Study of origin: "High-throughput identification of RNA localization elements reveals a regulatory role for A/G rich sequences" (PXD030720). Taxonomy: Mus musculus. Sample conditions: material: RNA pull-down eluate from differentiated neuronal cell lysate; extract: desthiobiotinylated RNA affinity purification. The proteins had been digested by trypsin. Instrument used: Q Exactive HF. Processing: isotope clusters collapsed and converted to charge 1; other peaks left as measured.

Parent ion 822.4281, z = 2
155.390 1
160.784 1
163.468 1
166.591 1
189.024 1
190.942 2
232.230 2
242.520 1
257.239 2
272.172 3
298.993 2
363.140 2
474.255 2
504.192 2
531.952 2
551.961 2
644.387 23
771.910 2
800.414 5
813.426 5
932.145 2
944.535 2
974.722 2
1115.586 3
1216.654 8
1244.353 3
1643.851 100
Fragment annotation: y2+ 272.172; y5+ 644.387; y8+ 944.535; y10+ 1115.586; y11+ 1216.654; y14++ 771.910; precursor-H2O++ 813.426; precursor+ 1643.851
Sequences that fit:
* TPTQTNGSNVPFKPR	90%
Modified residues: none
Elemental formula: C71H114N22O23
Monoisotopic mass: 1642.8427 Da
Error: -0.7 ppm
Bonds covered: 6 of 14
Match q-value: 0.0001
From protein: General transcription factor II-I (Gtf2i, Q9ESZ8)
Organism: Mus musculus
Observed mass: 1642.842 Da
Residues the ladder does not order: P2-Q4, N6-G7, S8-V10, P11-K13, P14-R15